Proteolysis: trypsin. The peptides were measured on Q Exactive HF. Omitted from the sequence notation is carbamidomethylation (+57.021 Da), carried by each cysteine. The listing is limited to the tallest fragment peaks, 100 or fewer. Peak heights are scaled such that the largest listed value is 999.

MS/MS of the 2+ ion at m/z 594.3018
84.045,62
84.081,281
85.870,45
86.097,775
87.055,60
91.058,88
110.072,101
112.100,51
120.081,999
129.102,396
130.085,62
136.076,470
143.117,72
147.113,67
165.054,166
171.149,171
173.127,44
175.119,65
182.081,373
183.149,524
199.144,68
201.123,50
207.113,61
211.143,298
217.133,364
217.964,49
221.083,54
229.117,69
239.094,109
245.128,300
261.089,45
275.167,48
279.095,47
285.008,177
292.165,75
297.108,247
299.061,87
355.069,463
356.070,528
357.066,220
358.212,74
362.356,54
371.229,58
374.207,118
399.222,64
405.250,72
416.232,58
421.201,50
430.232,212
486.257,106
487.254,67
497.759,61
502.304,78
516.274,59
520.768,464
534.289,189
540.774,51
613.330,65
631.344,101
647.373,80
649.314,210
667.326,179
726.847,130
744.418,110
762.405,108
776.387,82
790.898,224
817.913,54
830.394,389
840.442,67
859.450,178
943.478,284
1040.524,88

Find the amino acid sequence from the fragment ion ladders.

Given a precursor m/z of 594.3018 and a charge of 2+, the neutral mass equals 1186.589 Da.

y ions in order from the C-terminus, measured from water plus a proton (19.018):
y1 182.081: +163.063 = Y
y2 297.108: +115.027 = D
y ion 667.326: +370.218 = an unassigned stretch
y ion 830.394: +163.068 = Y
y ion 943.478: +113.084 = L/I
y ion 1040.524: +97.046 = P
Subtract the last y ion from the whole peptide (MH+): 147.07 = F

From a start of one proton (1.007), the b ions read from the N-terminal end:
b2 245.128: +244.121 = a mass that would fit F + P, or L/I + M
b3 358.212: +113.084 = L/I

Putting the steps together: FPLY[370.218 Da]DY. This is not a full sequence. Any L could be I.

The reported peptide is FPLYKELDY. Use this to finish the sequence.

370.218 = KEL (calculated 370.222)
Total: 1186.591 Da calculated, 1186.589 Da from the precursor.

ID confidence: 99%
Peak labels: 84.045 [imm(E-H2O)] | 84.081 [imm(K-NH3)] | 86.097 [imm(L/I)] | 120.081 [imm(F)] | 136.076 [imm(Y)] | 182.081 [y1] | 183.149 [internal PL-CO] | 201.123 [internal LD-CO] | 211.143 [internal PL] | 217.133 [a2] | 229.117 [internal LD] | 245.128 [b2] | 279.095 [y2-H2O] | 292.165 [internal YK] | 297.108 [y2] | 358.212 [b3] | 371.229 [internal KEL] | 374.207 [internal PLY] | 405.250 [internal LYK] | 486.257 [internal KELD] | 502.304 [internal PLYK] | 520.768 [y8++] | 534.289 [internal LYKE] | 631.344 [internal PLYKE] | 649.314 [y5-H2O] | 667.326 [y5] | 830.394 [y6] | 943.478 [y7] | 1040.524 [y8]